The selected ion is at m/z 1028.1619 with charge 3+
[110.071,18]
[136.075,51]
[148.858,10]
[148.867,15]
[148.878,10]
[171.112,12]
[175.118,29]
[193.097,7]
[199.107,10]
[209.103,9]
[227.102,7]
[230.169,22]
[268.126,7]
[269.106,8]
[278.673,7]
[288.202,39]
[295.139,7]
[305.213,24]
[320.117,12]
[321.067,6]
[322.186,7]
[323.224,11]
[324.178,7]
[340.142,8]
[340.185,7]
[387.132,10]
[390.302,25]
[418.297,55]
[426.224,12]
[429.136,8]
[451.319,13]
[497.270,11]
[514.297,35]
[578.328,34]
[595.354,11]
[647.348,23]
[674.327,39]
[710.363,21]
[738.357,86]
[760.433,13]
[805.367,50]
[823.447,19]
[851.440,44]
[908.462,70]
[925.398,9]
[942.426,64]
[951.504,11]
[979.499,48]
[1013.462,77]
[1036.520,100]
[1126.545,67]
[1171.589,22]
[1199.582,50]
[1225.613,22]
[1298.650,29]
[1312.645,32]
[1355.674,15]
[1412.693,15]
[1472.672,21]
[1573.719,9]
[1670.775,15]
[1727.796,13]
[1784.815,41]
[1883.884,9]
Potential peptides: {"[+304.2071]-IC[+57.0215]C[+57.0215]IGAGYVGGPTC[+57.0215]SVIAHMC[+57.0215]PEIR": "99%"}
Precursor error: -0.4 ppm; Matched intensity: 88%; Cleavages seen: 23 of 24; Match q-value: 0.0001; Species: Mus musculus; Observed mass: 3081.464 Da
Explained peaks: y1 175.118, y2 288.202, y4 514.297, y5 674.327, y6 805.367, y7 942.426, y8 1013.462, y9 1126.545, y10 1225.613, y11 1312.645, y12 1472.672, y13 1573.719, y14 1670.775, y15 1727.796, y16 1784.815, y17 1883.884, b1 418.297, b2 578.328, b3 738.357, b4 851.440, b5 908.462, b6 979.499, b7 1036.520, b8 1199.582, b9 1298.650, b10 1355.674, b11 1412.693, y4-NH3 497.270, y7-NH3 925.398, a1 390.302, a3 710.363, a4 823.447, a6 951.504, a8 1171.589, IG internal 171.112, PT internal 199.107, AH internal 209.103, PE internal 227.102, HM internal 269.106, C[+57.0215]C[+57.0215] internal 321.067, IAH internal 322.186, AHM internal 340.142, PEI internal 340.185, C[+57.0215]PE internal 387.132, HMC[+57.0215] internal 429.136, imm(H) 110.071, imm(Y) 136.075, cleaved tag 305.213

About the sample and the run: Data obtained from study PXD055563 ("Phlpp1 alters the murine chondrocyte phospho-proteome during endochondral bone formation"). Derived from Mus musculus. Proteolytic enzyme: trypsin. The peptides were measured on Orbitrap Fusion Lumos.